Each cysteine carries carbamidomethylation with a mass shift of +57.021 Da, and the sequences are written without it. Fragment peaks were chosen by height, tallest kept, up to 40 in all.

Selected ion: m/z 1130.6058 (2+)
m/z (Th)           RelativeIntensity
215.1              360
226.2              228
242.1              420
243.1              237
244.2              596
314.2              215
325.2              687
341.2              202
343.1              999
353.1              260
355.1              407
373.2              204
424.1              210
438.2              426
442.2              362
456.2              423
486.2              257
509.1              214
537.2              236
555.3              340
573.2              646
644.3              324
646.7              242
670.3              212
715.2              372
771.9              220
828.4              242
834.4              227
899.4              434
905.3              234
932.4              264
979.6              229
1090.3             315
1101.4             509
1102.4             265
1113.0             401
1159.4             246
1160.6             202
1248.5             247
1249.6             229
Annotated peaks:
242.1: b2
244.2: y2
325.2: b3-H2O
343.1: b3
355.1: y3-H2O
373.2: y3
438.2: b4-H2O
456.2: b4
486.2: y4
537.2: b5-H2O
555.3: b5
573.2: y5
644.3: y6
715.2: y7
828.4: y8
899.4: y9 or b8
1101.4: y11
1102.4: y11 13C
1159.4: b10
1160.6: b10 13C
1248.5: y12
1249.6: y12 13C
Assignment: IQTLVETNLFSDALAASIEPK (0.99)
Mods: none | Elemental formula: C101H166N24O34 | Share of listed intensity explained: 65% | Cleavages seen: 13 of 20 | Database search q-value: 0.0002

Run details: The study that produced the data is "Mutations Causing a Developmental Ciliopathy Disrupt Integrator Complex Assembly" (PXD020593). Species listed for the study: Drosophila melanogaster and Homo sapiens. Enzymatic digestion was performed using trypsin. Data were collected on Orbitrap Fusion. Expect fragment mass errors of up to 0.5 m/z.